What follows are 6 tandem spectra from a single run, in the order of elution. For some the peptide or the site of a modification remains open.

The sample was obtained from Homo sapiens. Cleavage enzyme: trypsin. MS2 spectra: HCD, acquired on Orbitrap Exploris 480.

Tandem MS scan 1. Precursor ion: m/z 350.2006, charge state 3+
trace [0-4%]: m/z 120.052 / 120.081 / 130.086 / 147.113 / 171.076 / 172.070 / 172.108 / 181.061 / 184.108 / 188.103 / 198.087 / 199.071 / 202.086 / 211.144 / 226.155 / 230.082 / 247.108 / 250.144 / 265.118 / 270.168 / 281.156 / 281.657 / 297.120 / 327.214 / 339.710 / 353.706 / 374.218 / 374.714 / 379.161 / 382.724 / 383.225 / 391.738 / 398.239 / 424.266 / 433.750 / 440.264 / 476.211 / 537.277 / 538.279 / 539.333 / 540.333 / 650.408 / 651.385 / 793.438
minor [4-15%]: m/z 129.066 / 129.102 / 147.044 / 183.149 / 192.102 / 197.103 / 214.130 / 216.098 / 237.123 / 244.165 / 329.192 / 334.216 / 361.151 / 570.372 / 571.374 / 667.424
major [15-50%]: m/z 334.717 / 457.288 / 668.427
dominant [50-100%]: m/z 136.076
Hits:
  YTNPIGRPK with an M+3 precursor	0.99
Organism: Homo sapiens
Marked peaks:
147.113: y1
244.165: y2
457.288: y4
570.372: y5
667.424: y6
334.216: y6++
265.118: b2
379.161: b3
476.211: b4
129.102: y1-H2O
130.086: y1-NH3
226.155: y2-H2O
440.264: y4-NH3
382.724: y7-NH3++
247.108: b2-H2O
361.151: b3-H2O
237.123: a2
183.149: internal-PI-CO
188.103: internal-TN-CO
198.087: internal-TN-H2O
211.144: internal-PI
214.130: internal-GR
216.098: internal-TN
327.214: internal-IGR
424.266: internal-PIGR
136.076: imm(Y)
334.717: y6++ M+1
383.225: y7-NH3++ M+1
571.374: y5 M+1
668.427: y6 M+1

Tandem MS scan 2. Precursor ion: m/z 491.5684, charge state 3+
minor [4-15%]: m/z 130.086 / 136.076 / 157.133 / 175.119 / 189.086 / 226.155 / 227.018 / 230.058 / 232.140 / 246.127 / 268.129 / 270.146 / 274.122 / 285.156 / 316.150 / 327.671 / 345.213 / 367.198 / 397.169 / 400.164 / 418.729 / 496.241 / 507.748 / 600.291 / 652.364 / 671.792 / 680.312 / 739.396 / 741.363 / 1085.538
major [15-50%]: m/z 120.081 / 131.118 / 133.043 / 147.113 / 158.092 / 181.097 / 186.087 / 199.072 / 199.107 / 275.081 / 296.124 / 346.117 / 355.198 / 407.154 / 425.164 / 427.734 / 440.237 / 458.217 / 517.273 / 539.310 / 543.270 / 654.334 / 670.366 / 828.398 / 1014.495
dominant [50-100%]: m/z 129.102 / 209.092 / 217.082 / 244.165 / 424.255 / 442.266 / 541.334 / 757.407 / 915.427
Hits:
  IC(+57.02)NAVSSSHGLD(+57.02)R	0.65
  IC(+57.02)NAVSSSH(+57.02)GLDR	0.05
  other	0.30
The peaks do not settle the modification site.
Marked peaks under the best match:
175.119: y1
517.273: y4
654.334: y5
327.671: y5++
741.363: y6
828.398: y7
915.427: y8
458.217: y8++
1014.495: y9
507.748: y9++
1085.538: y10
543.270: y10++
600.291: y11++
680.312: y12++
274.122: b2
158.092: y1-NH3
671.792: y12-NH3++
246.127: a2
285.156: internal-NAV
346.117: internal-C(+57.02)NA
133.043: imm(C(cam))

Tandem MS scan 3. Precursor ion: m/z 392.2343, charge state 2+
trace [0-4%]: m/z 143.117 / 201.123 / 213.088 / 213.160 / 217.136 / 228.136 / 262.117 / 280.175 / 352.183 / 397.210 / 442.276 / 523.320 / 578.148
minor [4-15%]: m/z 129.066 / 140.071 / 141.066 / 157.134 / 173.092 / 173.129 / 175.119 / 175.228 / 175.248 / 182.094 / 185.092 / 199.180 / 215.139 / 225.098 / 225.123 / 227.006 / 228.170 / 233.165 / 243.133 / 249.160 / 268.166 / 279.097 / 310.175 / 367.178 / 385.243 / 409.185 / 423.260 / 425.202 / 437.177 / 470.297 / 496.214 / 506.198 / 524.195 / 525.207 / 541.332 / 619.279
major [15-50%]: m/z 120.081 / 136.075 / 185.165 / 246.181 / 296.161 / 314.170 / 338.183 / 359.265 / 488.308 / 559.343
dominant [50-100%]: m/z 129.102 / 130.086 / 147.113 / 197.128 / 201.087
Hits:
  (-18.01)-ELAELVK	0.75
  other	0.25
Marked peaks:
147.113: y1
246.181: y2
359.265: y3
488.308: y4
559.343: y5
280.175: y5++
225.123: b2
296.161: b3
425.202: b4
129.102: y1-H2O
130.086: y1-NH3
228.170: y2-H2O
470.297: y4-H2O
541.332: y5-H2O
197.128: a2
268.166: a3
397.210: a4
173.092: internal-AE-CO
185.165: internal-LV-CO
201.087: internal-AE
213.160: internal-LV
215.139: internal-EL-CO
243.133: internal-EL
314.170: internal-LAE

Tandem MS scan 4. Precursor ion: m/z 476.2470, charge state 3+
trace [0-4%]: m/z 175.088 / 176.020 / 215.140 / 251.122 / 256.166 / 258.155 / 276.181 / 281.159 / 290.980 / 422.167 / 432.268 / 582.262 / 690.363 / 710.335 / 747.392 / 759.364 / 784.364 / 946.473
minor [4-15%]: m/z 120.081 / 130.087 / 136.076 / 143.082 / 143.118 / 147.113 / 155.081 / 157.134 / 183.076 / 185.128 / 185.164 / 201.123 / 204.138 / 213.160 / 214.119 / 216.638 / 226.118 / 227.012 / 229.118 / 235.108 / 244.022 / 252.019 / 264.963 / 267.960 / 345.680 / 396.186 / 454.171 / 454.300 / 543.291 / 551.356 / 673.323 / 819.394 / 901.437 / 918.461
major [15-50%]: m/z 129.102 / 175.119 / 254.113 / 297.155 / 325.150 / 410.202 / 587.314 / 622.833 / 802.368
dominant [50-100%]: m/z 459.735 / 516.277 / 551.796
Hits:
  (-18.01)-EAAAALVEEETRR	0.75
  other	0.25
Marked peaks:
175.119: y1
432.268: y3
216.638: y3++
281.159: y4++
345.680: y5++
819.394: y6
410.202: y6++
918.461: y7
459.735: y7++
516.277: y8++
551.796: y9++
587.314: y10++
622.833: y11++
183.076: b2
254.113: b3
325.150: b4
396.186: b5
673.323: y5-NH3
802.368: y6-NH3
901.437: y7-NH3
155.081: a2
226.118: a3
297.155: a4
143.082: internal-AA
157.134: internal-AL-CO
185.128: internal-AL
185.164: internal-LV-CO
201.123: internal-VE-CO
213.160: internal-LV
214.119: internal-AAA
229.118: internal-VE
256.166: internal-AAL
258.155: internal-TR

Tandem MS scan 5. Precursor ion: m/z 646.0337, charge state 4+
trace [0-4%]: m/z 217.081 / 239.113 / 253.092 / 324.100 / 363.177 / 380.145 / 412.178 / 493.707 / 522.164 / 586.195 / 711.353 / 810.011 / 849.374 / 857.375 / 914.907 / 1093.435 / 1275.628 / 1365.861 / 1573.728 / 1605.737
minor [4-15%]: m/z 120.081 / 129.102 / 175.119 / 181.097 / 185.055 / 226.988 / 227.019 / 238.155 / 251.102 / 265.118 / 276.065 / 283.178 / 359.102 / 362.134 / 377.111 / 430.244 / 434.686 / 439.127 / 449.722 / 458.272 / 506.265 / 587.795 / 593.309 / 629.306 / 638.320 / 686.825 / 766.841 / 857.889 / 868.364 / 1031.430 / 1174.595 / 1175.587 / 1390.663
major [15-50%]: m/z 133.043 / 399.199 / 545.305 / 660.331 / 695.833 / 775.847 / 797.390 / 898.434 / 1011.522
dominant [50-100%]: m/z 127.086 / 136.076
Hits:
  PK(+57.02)FYC(+57.02)DYC(+57.02)DTYLTHDSPSVR	0.40
  (+57.02)-PKFYC(+57.02)DYC(+57.02)DTYLTHDSPSVR	0.30
  other	0.30
The peaks do not settle the modification site.
Marked peaks under the best match:
175.119: y1
458.272: y4
545.305: y5
660.331: y6
797.390: y7
399.199: y7++
898.434: y8
449.722: y8++
1011.522: y9
506.265: y9++
1174.595: y10
587.795: y10++
1275.628: y11
638.320: y11++
1390.663: y12
695.833: y12++
775.847: y13++
857.375: y14++
283.178: b2
430.244: b3
593.309: b4
868.364: b6
434.686: b6++
1031.430: b7
686.825: y12-H2O++
766.841: y13-H2O++
217.081: internal-DT
239.113: internal-TH
253.092: internal-HD
265.118: internal-TY
276.065: internal-C(+57.02)D
324.100: internal-YC(+57.02)
359.102: internal-C(+57.02)DT-H2O
362.134: internal-DTY-H2O
377.111: internal-C(+57.02)DT
380.145: internal-DTY
439.127: internal-YC(+57.02)D
586.195: internal-FYC(+57.02)D
120.081: imm(F)
133.043: imm(C(cam))
136.076: imm(Y)

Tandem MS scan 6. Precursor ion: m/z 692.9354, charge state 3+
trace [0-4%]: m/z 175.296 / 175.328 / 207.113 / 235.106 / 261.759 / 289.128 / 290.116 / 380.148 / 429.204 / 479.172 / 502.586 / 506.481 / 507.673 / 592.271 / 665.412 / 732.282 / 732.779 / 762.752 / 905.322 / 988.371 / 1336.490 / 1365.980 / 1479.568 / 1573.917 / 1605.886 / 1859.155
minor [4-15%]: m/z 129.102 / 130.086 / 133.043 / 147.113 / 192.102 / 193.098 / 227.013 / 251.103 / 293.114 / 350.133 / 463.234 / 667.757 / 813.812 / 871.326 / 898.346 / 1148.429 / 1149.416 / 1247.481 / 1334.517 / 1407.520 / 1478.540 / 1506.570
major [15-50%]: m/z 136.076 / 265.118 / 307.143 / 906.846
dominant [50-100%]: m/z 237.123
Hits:
  TYADYESVNEC(+57.02)MEGVC(+57.02)K plus a sodium ion in place of a proton (+21.982 Da), site not determined	0.90
Organism: Homo sapiens
Marked peaks:
147.113: y1
307.143: y2
463.234: y4
905.322: y7
1247.481: y10
1334.517: y11
667.757: y11++
732.282: y12++
813.812: y13++
871.326: y14++
906.846: y15++
988.371: y16++
265.118: b2
129.102: y1-H2O
130.086: y1-NH3
290.116: y2-NH3
237.123: a2
207.113: internal-YA-CO
235.106: internal-YA
293.114: internal-YE
350.133: internal-YAD
380.148: internal-YES
133.043: imm(C(cam))
136.076: imm(Y)
732.779: y12++ M+1